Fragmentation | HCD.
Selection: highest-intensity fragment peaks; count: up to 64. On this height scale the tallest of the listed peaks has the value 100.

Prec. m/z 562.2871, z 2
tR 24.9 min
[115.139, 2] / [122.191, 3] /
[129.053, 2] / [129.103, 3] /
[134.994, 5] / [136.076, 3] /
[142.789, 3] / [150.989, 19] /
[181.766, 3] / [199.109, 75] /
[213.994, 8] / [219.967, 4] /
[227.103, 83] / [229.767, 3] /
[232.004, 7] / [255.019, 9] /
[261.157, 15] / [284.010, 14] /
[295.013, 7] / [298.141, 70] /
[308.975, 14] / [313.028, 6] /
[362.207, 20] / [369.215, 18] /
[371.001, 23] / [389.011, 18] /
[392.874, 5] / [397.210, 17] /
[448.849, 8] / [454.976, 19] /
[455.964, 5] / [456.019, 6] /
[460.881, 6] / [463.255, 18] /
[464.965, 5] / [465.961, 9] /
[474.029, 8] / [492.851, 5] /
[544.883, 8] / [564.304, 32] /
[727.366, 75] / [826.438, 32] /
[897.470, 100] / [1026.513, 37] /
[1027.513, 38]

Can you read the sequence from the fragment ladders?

The precursor has m/z 562.2871 and charge 2+, which gives a neutral mass of 1122.560 Da.

The y-ion series, read from the C-terminus, with a start of 19.018 (water plus a proton):
y? 261.157: +242.139 = tentatively E + L/I, or K + N, order unknown
y? 362.207: +101.050 = T
y? 463.255: +101.048 = T
y? 564.304: +101.049 = T
y? 727.366: +163.062 = Y
y? 826.438: +99.072 = V
y? 897.470: +71.032 = A
y? 1026.513: +129.043 = E
Delta mass, final y ion to intact peptide (MH+): 97.05 = P

Reading the b ions from the N-terminus, with a proton (1.007) as the start:
b2 227.103: +226.096 = tentatively E + P, order unknown
b3 298.141: +71.038 = A
b4 397.210: +99.069 = V

What the steps support is PEAVYTTT(242.139 Da); they leave the rest open.

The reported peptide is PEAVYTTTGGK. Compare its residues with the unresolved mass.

GGK accounts for the 242.139 gap (calc. 242.138).
Its calculated mass is 1122.556 Da, and the precursor gives 1122.560.

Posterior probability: 99%
Ions assigned: 261.157 y3 | 362.207 y4 | 463.255 y5 | 564.304 y6 | 727.366 y7 | 826.438 y8 | 897.470 y9 | 1026.513 y10 | 227.103 b2 | 298.141 b3 | 397.210 b4 | 129.103 y1-H2O | 199.109 a2 | 369.215 a4 | 136.076 Y immonium | 1027.513 y10 13C